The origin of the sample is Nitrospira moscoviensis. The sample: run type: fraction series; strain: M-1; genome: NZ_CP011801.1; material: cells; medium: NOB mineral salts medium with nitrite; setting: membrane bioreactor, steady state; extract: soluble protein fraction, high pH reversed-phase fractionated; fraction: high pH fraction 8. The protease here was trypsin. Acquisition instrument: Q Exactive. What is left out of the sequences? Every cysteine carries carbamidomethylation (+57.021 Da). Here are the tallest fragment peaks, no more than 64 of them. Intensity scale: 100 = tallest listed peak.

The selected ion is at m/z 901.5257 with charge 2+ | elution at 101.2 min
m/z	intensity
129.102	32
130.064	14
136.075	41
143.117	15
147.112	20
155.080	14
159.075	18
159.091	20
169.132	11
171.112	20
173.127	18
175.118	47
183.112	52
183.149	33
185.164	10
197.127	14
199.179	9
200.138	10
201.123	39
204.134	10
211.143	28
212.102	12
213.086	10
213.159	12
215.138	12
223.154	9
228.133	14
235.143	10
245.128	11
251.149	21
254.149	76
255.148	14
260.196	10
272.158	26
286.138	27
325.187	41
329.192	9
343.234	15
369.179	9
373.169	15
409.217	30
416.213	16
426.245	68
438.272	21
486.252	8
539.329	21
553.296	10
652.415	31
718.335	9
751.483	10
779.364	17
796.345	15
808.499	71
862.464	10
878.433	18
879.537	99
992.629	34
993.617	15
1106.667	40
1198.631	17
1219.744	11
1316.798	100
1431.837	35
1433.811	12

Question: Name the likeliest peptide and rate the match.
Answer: LSAVDPLNLAGVILPGPR, 0.99

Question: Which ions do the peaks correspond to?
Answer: 143.117 internal-AV-CO; 155.080 internal-PG; 159.075 internal-SA; 171.112 internal-AV; 173.127 a2; 175.118 y1; 183.112 b2-H2O; 183.149 internal-PL-CO; 185.164 internal-VI-CO; 200.138 internal-LN-CO; 201.123 b2; 211.143 internal-PL; 213.086 internal-DP; 213.159 internal-VI; 228.133 internal-LN; 254.149 b3-H2O; 255.148 y2-NH3; 272.158 b3; 286.138 internal-AVD; 325.187 internal-PLN; 329.192 y3; 373.169 internal-SAVD; 409.217 y4-NH3; 426.245 y4; 438.272 internal-PLNL; 486.252 b5; 539.329 y5; 652.415 y6; 751.483 y7; 808.499 y8; 879.537 y9; 992.629 y10; 1106.667 y11; 1219.744 y12; 1316.798 y13; 1431.837 y14

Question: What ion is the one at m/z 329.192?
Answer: m/z 329.192 is identified as y3, representing the last 3 residues (GPR), charge 1+.

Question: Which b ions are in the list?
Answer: b2, b3 and b5.